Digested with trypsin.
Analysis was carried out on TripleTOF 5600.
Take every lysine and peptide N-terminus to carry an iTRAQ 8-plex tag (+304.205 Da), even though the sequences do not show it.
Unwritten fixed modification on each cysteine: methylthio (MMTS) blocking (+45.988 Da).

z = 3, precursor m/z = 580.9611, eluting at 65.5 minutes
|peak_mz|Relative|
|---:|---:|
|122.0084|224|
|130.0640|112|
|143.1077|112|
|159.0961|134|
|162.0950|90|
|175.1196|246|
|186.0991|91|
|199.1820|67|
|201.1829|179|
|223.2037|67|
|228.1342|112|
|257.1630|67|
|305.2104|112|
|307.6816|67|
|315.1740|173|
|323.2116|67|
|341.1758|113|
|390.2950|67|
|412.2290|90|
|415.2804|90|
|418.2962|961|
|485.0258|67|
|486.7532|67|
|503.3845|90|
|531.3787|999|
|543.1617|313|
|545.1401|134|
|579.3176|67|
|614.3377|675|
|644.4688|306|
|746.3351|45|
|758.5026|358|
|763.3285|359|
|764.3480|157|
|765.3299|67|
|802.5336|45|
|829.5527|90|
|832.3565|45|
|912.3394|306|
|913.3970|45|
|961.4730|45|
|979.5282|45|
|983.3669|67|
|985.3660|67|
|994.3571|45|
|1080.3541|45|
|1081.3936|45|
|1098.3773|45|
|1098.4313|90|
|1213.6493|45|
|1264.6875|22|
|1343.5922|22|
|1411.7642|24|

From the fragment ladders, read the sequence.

Since the precursor at m/z 580.9611 has charge 3+, its neutral mass is 1739.861 Da.

y ions, from the C-terminus, starting at water plus a proton (19.018):
y1 175.1196: +156.1018 = R
y? 614.3377: +439.2181 = a gap (residues unknown)
y? 763.3285: +148.9908 = C(+45.99)
y? 912.3394: +149.0109 = C(+45.99)
y? 983.3669: +71.0275 = A
Whole peptide (MH+) minus the last y ion: 757.50 = a gap (residues unknown)

From the N-terminus, the b series, with one proton (1.007) as its origin:
b1 418.2962: +417.2889 = L/I with the terminal +304.21
b2 531.3787: +113.0825 = L/I
b3 644.4688: +113.0901 = L/I
b4 758.5026: +114.0338 = N
b5 829.5527: +71.0501 = A

Together the steps give LLLNACC{439.2181}R, with each open stretch written as its mass. L stands for leucine or isoleucine, which have the same mass.

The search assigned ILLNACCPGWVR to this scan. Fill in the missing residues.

439.2181: PGWV, 439.222 by calculation
Total: 1739.865 Da calculated, 1739.861 Da from the precursor.

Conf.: 99%
Ions assigned:
mz,ion
531.3787,b2
418.2962,b1
614.3377,y5
763.3285,y6
758.5026,b4
912.3394,y7
644.4688,b3
175.1196,y1
228.1342,LN internal
305.2104,tag ion
503.3845,a2
829.5527,b5
257.1630,y2-NH3
390.2950,a1
983.3669,y8